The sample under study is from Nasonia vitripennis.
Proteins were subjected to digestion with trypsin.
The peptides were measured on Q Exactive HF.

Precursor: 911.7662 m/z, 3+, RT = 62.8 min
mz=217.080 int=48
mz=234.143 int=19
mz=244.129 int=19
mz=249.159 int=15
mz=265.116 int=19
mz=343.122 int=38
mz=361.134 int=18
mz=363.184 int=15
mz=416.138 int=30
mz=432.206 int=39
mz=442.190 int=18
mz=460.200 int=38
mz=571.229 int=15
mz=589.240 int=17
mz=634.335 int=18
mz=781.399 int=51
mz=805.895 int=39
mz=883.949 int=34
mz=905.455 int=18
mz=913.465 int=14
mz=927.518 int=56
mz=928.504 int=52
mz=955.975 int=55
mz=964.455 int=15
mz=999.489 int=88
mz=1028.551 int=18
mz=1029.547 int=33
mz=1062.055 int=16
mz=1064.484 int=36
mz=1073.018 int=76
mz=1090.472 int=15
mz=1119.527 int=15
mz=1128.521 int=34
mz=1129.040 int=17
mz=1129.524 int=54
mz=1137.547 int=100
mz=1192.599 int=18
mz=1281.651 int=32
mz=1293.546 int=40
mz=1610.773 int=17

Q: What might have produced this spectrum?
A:
1) TDSGVEFSSGGVSNQDTGKVFGTLESK, 99%

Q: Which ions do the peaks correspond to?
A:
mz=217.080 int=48 b2
mz=234.143 int=19 y2
mz=244.129 int=19 int(SGV)
mz=249.159 int=15 ?
mz=265.116 int=19 ?
mz=343.122 int=38 b4-H2O
mz=361.134 int=18 b4
mz=363.184 int=15 y3
mz=416.138 int=30 ?
mz=432.206 int=39 a5
mz=442.190 int=18 b5-H2O
mz=460.200 int=38 b5
mz=571.229 int=15 b6-H2O
mz=589.240 int=17 b6
mz=634.335 int=18 y6
mz=781.399 int=51 y7
mz=805.895 int=39 y15²⁺
mz=883.949 int=34 y17²⁺
mz=905.455 int=18 ?
mz=913.465 int=14 ?
mz=927.518 int=56 ?
mz=928.504 int=52 ?
mz=955.975 int=55 y19²⁺
mz=964.455 int=15 ?
mz=999.489 int=88 y20²⁺
mz=1028.551 int=18 ?
mz=1029.547 int=33 ?
mz=1062.055 int=16 ?
mz=1064.484 int=36 y21-NH3²⁺
mz=1073.018 int=76 y21²⁺
mz=1090.472 int=15 ?
mz=1119.527 int=15 ?
mz=1128.521 int=34 y22-H2O²⁺
mz=1129.040 int=17 y22-NH3²⁺
mz=1129.524 int=54 b23²⁺
mz=1137.547 int=100 y22²⁺
mz=1192.599 int=18 ?
mz=1281.651 int=32 y12
mz=1293.546 int=40 ?
mz=1610.773 int=17 y15